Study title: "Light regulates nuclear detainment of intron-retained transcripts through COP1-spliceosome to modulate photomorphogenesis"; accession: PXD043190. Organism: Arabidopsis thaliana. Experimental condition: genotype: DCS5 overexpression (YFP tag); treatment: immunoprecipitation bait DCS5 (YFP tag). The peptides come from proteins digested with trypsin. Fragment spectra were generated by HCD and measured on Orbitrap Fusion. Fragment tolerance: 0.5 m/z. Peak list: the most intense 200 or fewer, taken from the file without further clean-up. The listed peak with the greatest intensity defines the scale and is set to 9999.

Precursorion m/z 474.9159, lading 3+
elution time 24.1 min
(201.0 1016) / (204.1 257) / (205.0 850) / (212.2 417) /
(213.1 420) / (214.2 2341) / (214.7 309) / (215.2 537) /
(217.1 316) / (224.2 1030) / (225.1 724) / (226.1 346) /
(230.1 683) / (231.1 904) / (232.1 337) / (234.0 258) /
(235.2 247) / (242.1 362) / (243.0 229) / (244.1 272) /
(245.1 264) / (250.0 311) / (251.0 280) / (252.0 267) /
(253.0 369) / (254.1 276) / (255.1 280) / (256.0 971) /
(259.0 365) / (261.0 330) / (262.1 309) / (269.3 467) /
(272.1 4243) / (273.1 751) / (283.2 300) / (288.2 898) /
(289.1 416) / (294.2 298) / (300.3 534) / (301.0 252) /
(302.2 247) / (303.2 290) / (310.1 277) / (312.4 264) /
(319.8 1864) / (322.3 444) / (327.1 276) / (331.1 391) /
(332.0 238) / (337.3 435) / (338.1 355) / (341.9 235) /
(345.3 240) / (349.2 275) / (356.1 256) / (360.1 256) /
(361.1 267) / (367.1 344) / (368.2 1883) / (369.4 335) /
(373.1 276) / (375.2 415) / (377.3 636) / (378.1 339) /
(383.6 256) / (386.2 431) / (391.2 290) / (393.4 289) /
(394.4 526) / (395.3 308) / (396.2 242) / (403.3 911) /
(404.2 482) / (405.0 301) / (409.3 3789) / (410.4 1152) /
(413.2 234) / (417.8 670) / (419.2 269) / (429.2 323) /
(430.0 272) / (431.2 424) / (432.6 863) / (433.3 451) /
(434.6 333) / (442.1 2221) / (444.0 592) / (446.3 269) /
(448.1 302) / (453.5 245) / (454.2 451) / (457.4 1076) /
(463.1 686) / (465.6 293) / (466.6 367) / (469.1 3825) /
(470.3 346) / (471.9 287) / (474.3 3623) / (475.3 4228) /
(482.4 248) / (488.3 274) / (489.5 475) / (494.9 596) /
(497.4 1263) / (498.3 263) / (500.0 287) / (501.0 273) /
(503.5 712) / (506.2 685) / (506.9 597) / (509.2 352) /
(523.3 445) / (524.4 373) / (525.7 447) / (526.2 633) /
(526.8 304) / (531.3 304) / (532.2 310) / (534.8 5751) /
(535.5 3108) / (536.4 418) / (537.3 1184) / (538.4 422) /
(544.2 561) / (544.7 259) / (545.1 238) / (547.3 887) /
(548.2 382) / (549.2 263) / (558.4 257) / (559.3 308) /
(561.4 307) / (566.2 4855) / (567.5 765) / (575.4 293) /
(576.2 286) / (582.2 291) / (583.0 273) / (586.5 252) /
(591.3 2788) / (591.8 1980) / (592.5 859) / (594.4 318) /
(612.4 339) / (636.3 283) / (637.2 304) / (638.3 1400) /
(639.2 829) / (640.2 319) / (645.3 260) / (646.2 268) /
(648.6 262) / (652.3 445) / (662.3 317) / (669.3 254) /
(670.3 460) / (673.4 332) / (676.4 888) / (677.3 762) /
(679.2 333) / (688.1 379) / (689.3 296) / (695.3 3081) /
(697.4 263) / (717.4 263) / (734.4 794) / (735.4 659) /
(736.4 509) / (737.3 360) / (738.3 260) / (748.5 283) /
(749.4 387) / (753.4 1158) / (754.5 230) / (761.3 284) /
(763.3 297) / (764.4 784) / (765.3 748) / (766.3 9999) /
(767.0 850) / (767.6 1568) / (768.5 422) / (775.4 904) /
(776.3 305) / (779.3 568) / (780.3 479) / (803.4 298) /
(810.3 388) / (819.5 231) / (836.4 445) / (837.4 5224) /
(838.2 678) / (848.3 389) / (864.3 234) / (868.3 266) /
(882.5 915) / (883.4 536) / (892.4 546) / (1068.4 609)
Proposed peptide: QILGEEDTKHPR
How sure: 0.99
Modifications: none | Formula: C60H99N19O21 | Calculated mass: 1421.7263 Da | Intensity explained: 27% | Bonds covered: 8 of 11 | Observed mass: 1421.726 Da | Residues the ladder does not order: Q1-I2, G4-E5, P11-R12
Assignments:
* 205.0 = y3++
* 214.2 = a2+
* 224.2 = b2-H2O+
* 242.1 = b2+
* 272.1 = y2+
* 319.8 = y5++
* 368.2 = y6-H2O++
* 409.3 = y3+
* 410.4 = y3+ 13C
* 432.6 = y11+++ or y7-H2O++
* 442.1 = y7++
* 469.1 = parent-H2O+++
* 497.4 = y8-H2O++
* 534.8 = y9++
* 537.3 = y4+
* 538.4 = y4+ 13C
* 591.3 = y10++
* 638.3 = y5+
* 670.3 = b6+
* 753.4 = y6+
* 754.5 = y6+ 13C
* 882.5 = y7+
* 883.4 = y7+ 13C